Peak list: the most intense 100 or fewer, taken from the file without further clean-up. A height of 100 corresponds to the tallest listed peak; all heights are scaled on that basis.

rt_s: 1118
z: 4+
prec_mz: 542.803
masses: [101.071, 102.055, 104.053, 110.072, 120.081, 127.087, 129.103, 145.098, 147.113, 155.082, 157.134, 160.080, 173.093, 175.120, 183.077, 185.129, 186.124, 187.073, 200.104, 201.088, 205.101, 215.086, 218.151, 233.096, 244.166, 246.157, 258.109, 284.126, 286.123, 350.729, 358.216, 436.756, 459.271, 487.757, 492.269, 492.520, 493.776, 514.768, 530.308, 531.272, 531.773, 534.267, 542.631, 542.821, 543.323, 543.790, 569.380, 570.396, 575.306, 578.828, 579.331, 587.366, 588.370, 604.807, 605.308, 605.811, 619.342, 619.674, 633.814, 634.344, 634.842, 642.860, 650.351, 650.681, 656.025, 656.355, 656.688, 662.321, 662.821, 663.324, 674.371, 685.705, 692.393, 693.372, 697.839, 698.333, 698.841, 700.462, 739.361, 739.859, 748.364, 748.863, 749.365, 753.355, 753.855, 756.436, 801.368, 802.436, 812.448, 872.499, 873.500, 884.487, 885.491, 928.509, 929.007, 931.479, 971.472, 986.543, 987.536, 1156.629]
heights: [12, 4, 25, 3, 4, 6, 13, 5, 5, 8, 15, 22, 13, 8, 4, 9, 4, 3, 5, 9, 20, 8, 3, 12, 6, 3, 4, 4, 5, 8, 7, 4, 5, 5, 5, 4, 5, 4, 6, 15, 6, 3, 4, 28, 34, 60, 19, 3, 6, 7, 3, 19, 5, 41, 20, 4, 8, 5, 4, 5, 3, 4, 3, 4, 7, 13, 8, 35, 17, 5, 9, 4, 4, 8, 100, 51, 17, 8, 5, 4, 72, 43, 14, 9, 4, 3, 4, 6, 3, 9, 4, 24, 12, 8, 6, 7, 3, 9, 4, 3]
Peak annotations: 147.11 -> y_1; 587.37 -> y_5; 350.73 -> y_6^2; 872.50 -> y_8; 436.76 -> y_8^2; 986.54 -> y_9; 493.78 -> y_9^2; 578.83 -> y_11^2; 642.86 -> y_12^2; 692.39 -> y_13^2; 756.44 -> y_14^2; 928.51 -> y_17^2; 619.34 -> y_17^3; 685.71 -> y_19^3; 185.13 -> b_2; 884.49 -> b_8; 129.10 -> y_1-H2O; 634.34 -> y_12-NH3^2; 157.13 -> a_2; 101.07 -> imm Q; 102.06 -> imm E; 579.33 -> y_11^2 13C; 588.37 -> y_5 13C; 619.67 -> y_17^3 13C; 634.84 -> y_12-NH3^2 13C; 873.50 -> y_8 13C; 885.49 -> b_8 13C; 929.01 -> y_17^2 13C
Peptide: LAQSEQKVQGLNGDIGNLRK
Probability correct: 0.99
Mods: none; Chemical formula: C91H158N30O31; Calculated mass: 2167.1709 Da; Intensity explained: 19%; Bonds covered: 12 of 19; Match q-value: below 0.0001; From protein: Uncharacterized protein (DVU_0851, Q72DS8); Residues: 145-164; Organism: Nitratidesulfovibrio vulgaris; Observed mass: 2167.183 Da; Order taken from the database: S4-Q6, G10-L11, G13-D14, G16-R19

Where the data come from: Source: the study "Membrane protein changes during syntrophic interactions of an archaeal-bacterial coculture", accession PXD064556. Organisms in this study: Nitratidesulfovibrio vulgaris str. Hildenborough and Methanococcus maripaludis S2. Recorded for this sample: material: whole cells; medium: CCMA medium, anaerobic, 37 °C; time: stationary phase. Proteins were proteolysed with trypsin. The spectra come from Orbitrap Exploris 480, and fragmentation was by HCD.